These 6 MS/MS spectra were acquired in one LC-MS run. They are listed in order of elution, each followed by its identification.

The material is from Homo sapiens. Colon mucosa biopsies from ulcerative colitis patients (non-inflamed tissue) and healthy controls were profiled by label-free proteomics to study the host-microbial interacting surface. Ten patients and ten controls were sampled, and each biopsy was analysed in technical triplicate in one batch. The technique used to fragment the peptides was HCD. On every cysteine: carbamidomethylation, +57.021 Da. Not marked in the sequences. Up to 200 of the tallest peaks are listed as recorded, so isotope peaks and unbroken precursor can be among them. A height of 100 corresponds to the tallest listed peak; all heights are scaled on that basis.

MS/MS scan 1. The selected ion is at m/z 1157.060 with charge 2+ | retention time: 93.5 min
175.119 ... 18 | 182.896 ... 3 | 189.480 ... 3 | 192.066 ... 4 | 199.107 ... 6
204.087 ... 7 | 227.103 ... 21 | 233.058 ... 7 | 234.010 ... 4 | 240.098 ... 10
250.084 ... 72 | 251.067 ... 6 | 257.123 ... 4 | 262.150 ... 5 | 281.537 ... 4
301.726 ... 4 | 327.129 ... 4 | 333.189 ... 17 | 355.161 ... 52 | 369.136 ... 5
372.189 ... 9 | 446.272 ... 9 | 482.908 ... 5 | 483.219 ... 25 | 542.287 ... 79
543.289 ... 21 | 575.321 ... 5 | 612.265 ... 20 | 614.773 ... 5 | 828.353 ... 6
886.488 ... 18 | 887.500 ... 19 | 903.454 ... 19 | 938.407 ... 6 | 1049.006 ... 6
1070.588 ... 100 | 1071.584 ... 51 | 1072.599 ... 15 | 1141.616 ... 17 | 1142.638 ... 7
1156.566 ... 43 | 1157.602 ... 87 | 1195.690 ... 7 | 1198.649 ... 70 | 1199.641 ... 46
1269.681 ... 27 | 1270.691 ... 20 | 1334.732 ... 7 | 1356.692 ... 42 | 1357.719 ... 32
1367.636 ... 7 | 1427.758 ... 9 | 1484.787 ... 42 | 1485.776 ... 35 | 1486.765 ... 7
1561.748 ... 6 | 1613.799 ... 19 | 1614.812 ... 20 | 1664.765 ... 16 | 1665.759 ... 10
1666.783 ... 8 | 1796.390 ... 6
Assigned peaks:
- 175.119: y1
- 262.150: y2
- 333.189: y3
- 446.272: y4
- 575.321: y5
- 886.488: y8
- 1070.588: y10
- 1141.616: y11
- 1198.649: y12
- 1269.681: y13
- 1356.692: y14
- 1427.758: y15
- 1484.787: y16
- 1613.799: y17
- 828.353: b7
- 199.107: int(PT)
- 227.103: int(EP)
- 257.123: int(QQ)
- 355.161: int(PEQ)
- 483.219: int(PEQQ)
- 612.265: int(PEQQE)
- 1071.584: y10+i
- 1270.691: y13+i
- 1614.812: y17+i
Best match: SEPEQQEGASAGAPSPTLELASR at M+1 [85%]
Cleavages seen: 14 of 22 | Taxon: Homo sapiens

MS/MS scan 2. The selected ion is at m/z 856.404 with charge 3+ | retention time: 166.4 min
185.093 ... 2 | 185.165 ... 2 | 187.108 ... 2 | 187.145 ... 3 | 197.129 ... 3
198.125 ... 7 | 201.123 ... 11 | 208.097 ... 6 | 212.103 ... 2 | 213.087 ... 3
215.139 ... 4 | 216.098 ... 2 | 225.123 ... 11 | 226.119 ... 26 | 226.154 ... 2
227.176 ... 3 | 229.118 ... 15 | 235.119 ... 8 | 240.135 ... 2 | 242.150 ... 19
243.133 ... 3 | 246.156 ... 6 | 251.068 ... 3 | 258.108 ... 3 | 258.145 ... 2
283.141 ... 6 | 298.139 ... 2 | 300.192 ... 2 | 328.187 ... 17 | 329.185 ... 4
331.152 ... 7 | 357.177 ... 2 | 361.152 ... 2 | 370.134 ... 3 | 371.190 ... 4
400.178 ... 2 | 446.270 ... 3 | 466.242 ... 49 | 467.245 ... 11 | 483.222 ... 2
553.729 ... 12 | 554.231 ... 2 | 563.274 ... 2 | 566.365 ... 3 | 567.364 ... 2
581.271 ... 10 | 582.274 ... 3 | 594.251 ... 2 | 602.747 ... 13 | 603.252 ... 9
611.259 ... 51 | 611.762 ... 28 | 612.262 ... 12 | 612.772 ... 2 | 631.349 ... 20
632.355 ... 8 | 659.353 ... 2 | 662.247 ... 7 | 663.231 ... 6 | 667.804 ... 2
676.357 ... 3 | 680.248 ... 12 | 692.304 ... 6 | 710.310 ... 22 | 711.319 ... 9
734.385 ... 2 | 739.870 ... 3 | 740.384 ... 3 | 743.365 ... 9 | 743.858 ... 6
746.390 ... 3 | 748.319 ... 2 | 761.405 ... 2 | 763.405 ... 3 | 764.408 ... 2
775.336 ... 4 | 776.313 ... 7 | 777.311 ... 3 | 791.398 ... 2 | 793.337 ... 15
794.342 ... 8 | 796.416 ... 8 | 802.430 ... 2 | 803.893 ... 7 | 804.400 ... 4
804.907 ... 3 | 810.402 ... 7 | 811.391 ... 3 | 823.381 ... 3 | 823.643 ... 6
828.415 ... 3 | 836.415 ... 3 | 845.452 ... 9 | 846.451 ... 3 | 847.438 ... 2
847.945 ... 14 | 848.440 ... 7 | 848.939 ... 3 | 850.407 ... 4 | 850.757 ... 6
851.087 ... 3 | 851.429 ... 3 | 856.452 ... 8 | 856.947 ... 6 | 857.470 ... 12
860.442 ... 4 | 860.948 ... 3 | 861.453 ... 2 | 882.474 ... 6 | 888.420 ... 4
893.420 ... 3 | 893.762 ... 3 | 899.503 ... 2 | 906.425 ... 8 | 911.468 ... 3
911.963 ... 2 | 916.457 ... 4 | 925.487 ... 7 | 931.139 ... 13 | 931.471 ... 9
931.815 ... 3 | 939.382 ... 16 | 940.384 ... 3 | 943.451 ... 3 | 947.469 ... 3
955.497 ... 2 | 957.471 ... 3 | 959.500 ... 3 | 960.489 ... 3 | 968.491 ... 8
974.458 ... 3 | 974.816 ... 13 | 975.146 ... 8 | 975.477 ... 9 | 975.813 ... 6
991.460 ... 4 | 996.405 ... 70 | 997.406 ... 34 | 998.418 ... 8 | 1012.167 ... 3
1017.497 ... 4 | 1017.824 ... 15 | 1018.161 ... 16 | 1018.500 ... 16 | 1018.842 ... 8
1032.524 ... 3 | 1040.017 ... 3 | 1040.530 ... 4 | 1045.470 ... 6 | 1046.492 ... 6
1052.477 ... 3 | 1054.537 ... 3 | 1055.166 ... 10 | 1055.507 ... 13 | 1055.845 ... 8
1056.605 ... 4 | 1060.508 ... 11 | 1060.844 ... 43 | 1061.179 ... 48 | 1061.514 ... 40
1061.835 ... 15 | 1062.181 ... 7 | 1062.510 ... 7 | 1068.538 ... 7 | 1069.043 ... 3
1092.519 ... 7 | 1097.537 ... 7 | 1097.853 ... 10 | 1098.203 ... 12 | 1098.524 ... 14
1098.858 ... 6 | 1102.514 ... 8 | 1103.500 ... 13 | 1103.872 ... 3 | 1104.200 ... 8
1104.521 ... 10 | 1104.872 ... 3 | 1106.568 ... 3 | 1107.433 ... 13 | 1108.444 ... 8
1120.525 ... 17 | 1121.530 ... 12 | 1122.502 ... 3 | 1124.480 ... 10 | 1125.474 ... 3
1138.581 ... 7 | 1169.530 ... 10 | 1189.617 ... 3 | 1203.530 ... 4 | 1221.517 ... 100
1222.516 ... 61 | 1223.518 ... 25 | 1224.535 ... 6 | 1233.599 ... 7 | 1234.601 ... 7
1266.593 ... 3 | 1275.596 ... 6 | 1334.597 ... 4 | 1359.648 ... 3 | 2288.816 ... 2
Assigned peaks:
- 246.156: y2
- 466.242: y4
- 581.271: y5
- 710.310: y6
- 939.382: y9
- 996.405: y10
- 1221.517: y12
- 611.259: y12^2
- 1334.597: y13
- 667.804: y13^2
- 229.118: b2
- 328.187: b3
- 828.415: b8
- 1120.525: b10
- 1233.599: b11
- 692.304: y6-18
- 1107.433: y11-17
- 553.729: y11-18^2
- 602.747: y12-17^2
- 810.402: b8-18
- 811.391: b8-17
- 974.458: b9-17
- 1102.514: b10-18
- 1103.500: b10-17
- 201.123: a2
- 300.192: a3
- 1092.519: a10
- 850.407: precursor-18^3
- 198.125: int(PQ-28)
- 215.139: int(EI-28)
- 216.098: int(NT)
- 225.123: int(EI-18)
- 226.119: int(PQ)
- 227.176: int(II)
- 243.133: int(EI)
- 283.141: int(PQG)
- 467.245: y4+i
- 554.231: y11-18^2+i
- 582.274: y5+i
- 603.252: y12-17^2+i
- 611.762: y12^2+i
- 612.262: y12^2+2i
- 711.319: y6+i
- 940.384: y9+i
- 997.406: y10+i
- 998.418: y10+2i
- 1108.444: y11-17+i
- 1121.530: b10+i
- 1222.516: y12+i
- 1223.518: y12+2i
- 1234.601: b11+i
Best match: IDVIN[Deamidated]GNTYEIIPQGGGDEDGYAR [90%]; else IDVINGN[Deamidated]TYEIIPQGGGDEDGYAR [10%]
The doubt is over which residue is modified.
Cleavages seen: 12 of 23 | Taxon: Homo sapiens

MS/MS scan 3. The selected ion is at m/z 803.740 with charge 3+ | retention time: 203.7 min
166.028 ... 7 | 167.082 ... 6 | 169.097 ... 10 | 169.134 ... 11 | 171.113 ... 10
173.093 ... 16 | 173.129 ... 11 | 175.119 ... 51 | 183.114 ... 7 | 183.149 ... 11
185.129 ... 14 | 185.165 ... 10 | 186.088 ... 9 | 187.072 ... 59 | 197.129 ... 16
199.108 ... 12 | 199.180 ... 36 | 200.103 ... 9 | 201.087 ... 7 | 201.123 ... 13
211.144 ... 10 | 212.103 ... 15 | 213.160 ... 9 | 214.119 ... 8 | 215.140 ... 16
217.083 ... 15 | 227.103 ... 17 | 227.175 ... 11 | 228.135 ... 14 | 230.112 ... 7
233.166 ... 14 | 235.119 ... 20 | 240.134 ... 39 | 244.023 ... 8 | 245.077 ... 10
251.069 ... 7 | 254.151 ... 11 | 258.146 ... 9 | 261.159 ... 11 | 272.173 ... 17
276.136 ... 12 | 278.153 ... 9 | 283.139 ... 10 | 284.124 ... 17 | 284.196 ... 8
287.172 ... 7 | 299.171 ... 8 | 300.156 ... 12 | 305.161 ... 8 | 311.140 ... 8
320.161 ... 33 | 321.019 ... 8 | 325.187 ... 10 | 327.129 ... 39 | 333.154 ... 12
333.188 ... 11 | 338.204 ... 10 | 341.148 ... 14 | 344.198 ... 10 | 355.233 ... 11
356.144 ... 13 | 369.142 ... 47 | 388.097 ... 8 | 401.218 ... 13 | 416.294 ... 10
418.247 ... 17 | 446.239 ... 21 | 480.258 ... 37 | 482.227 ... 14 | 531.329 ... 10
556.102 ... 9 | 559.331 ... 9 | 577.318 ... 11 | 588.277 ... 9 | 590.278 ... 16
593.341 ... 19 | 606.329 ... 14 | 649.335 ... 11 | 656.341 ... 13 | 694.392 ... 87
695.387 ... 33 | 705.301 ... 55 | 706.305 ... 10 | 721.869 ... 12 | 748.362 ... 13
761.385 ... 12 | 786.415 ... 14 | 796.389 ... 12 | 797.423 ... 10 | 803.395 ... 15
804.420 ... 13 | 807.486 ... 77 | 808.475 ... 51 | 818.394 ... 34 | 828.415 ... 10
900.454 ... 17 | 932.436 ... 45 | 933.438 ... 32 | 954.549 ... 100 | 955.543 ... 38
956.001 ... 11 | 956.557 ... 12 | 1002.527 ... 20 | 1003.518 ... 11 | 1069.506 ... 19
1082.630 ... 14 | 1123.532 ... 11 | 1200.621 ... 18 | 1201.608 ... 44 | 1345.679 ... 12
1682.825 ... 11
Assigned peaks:
- 175.119: y1
- 333.188: y3
- 480.258: y4
- 593.341: y5
- 694.392: y6
- 807.486: y7
- 954.549: y8
- 1082.630: y9
- 900.454: y15^2
- 369.142: b4
- 482.227: b5
- 796.389: b7
- 1069.506: b10
- 956.001: y16-17^2
- 212.103: a3
- 341.148: a4
- 300.156: int(GEL)
Best match: [Gln->pyro-Glu]-QAGELKWGTDEEKFITIFGTR [99%]
Cleavages seen: 13 of 20 | Taxon: Homo sapiens

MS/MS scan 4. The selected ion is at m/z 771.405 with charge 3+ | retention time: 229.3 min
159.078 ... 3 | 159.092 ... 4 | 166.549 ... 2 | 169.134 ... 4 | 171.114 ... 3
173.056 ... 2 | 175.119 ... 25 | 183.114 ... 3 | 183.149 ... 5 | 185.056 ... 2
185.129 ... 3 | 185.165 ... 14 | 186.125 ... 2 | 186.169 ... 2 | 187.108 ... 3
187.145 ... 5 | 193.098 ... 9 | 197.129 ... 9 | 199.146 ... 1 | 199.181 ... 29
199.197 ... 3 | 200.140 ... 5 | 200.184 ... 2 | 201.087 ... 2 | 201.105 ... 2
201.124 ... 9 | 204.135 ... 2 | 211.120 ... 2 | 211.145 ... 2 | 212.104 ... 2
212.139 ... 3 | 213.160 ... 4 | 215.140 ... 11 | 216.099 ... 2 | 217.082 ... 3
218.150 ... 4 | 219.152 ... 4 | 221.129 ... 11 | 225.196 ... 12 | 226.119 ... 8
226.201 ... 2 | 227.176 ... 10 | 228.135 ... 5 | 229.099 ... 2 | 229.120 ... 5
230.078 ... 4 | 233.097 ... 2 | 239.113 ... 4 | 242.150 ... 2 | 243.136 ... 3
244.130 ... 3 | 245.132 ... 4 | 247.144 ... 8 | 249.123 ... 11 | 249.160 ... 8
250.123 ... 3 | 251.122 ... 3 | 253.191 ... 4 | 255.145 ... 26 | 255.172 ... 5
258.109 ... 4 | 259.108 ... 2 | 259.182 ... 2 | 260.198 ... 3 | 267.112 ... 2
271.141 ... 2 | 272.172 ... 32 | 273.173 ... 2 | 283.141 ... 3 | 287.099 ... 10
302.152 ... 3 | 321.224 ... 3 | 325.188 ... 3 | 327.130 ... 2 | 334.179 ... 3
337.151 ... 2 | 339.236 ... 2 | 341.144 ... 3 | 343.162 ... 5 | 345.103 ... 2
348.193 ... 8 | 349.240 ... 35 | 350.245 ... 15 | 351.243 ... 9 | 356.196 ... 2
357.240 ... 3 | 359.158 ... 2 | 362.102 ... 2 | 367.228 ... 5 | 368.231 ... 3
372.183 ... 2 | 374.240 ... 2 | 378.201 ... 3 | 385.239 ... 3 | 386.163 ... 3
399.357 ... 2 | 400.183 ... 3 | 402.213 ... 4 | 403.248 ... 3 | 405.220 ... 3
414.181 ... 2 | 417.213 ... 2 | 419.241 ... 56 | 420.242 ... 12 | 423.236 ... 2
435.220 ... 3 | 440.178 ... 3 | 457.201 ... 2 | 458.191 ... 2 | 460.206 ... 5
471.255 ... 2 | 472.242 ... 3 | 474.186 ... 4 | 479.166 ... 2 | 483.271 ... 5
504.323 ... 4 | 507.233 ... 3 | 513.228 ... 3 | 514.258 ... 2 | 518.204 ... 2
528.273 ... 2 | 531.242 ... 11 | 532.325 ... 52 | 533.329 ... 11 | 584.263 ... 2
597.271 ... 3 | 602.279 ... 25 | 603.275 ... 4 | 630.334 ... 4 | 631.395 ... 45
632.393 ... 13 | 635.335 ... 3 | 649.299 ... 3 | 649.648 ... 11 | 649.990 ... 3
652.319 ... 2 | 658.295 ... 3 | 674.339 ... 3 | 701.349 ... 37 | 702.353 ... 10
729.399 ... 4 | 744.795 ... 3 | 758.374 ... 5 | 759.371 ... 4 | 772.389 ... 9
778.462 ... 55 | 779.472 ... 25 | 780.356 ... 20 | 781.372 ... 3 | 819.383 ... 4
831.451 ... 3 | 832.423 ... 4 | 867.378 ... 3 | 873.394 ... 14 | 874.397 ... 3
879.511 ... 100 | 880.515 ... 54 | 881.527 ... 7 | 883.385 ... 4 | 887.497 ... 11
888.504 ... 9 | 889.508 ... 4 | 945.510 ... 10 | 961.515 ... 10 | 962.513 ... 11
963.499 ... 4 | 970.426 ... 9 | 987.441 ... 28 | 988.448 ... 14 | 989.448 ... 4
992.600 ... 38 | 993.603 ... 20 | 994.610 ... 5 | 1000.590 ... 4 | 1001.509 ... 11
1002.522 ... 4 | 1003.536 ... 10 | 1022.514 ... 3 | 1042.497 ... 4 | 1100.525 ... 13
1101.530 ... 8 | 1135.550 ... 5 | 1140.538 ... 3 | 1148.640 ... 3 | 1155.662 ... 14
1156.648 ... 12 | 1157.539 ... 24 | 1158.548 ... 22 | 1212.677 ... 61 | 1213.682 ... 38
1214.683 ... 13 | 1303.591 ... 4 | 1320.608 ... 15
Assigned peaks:
- 175.119: y1
- 272.172: y2
- 419.241: y3
- 532.325: y4
- 631.395: y5
- 778.462: y6
- 879.511: y7
- 992.600: y8
- 1155.662: y9
- 1212.677: y10
- 244.130: b2
- 460.206: b4
- 531.242: b5
- 602.279: b6
- 701.349: b7
- 758.374: b8
- 873.394: b9
- 987.441: b10
- 1100.525: b11
- 1157.539: b12
- 1320.608: b13
- 255.145: y2-17
- 402.213: y3-17
- 226.119: b2-18
- 513.228: b5-18
- 584.263: b6-18
- 1303.591: b13-17
- 171.114: int(AV)
- 173.056: int(GD)
- 185.165: int(VL-28)
- 187.145: int(IT-28)
- 197.129: int(IT-18)
- 200.140: int(NI-28)
- 213.160: int(VL)
- 215.140: int(IT)
- 217.082: int(DT)
- 219.152: int(FV-28)
- 221.129: int(TF-28)
- 228.135: int(NI)
- 230.078: int(DN)
- 242.150: int(AAV)
- 245.132: int(FP)
- 247.144: int(FV)
- 249.123: int(TF)
- 258.109: int(DAA)
- 287.099: int(GDN)
- 334.179: int(IGY)
- 343.162: int(DNI)
- 348.193: int(TFV)
- 359.158: int(TDAA)
- 378.201: int(YIT)
- 400.183: int(GDNI)
- 186.169: int(VL-28)+i
- 273.173: y2+i
- 420.242: y3+i
- 533.329: y4+i
- 632.393: y5+i
- 702.353: b7+i
- 759.371: b8+i
- 779.472: y6+i
- 874.397: b9+i
- 880.515: y7+i
- 988.448: b10+i
- 989.448: b10+2i
- 993.603: y8+i
- 994.610: y8+2i
- 1101.530: b11+i
- 1158.548: b12+i
- 1213.682: y10+i
- 1214.683: y10+2i
Best match: KDTDAAVGDNIGYITFVLFPR [99%]
Cleavages seen: 18 of 20 | Taxon: Homo sapiens

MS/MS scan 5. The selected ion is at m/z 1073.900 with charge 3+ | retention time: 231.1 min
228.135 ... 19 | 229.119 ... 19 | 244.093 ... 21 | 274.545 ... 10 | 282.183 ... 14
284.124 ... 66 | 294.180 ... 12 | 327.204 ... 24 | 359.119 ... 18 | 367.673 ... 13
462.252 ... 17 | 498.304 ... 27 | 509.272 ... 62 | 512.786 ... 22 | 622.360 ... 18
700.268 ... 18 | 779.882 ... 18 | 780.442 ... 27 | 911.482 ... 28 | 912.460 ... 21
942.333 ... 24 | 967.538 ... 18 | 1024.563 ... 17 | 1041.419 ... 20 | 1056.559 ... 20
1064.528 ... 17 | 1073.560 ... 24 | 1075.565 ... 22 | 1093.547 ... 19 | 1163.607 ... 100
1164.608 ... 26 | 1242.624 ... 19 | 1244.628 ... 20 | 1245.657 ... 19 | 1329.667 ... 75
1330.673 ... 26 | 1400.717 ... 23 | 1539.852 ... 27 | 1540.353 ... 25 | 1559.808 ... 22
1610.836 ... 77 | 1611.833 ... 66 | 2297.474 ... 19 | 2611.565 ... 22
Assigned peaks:
- 509.272: y4
- 622.360: y5
- 1242.624: y10
- 1329.667: y11
- 1400.717: y12
- 1610.836: y14
- 498.304: b5
- 780.442: b8
- 911.482: b9
- 1024.563: b10
- 512.786: b10^2
- 1073.560: precursor^3
- 282.183: int(PLA)
- 327.204: int(LVN)
- 1330.673: y11+i
- 1611.833: y14+i
Best match: AALKNPNAMLVNLEEPLASTYQDILYQAK at M+1 [85%]
Cleavages seen: 10 of 28 | Taxon: Homo sapiens

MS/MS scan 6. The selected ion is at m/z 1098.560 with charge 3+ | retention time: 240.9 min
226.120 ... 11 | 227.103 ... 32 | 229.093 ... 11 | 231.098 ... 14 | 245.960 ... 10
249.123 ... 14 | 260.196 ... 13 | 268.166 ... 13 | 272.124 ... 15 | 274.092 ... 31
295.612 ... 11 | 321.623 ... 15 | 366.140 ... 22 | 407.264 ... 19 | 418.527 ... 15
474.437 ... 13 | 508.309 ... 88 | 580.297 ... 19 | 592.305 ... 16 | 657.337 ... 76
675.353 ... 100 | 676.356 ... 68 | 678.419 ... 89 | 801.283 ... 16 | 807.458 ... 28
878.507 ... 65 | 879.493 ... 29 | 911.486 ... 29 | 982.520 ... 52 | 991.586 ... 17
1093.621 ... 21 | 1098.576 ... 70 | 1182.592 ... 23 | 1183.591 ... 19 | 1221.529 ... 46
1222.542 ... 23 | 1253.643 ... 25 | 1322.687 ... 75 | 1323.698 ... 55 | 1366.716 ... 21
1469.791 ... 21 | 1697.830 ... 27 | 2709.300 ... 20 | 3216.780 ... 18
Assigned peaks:
- 260.196: y2
- 407.264: y3
- 508.309: y4
- 678.419: y6
- 807.458: y7
- 878.507: y8
- 991.586: y9
- 1322.687: y12
- 1697.830: y15
- 272.124: b3
- 1182.592: b12
- 1253.643: b13
- 1366.716: b14
- 675.353: b14-17^2
- 227.103: int(EP)
- 229.093: int(NN)
- 231.098: int(TE)
- 249.123: int(TF)
- 1183.591: b12+i
- 1323.698: y12+i
Best match: AAEPEADKGTVLALTENNFDDTIAEGITFIK [90%]
Cleavages seen: 13 of 30 | Taxon: Homo sapiens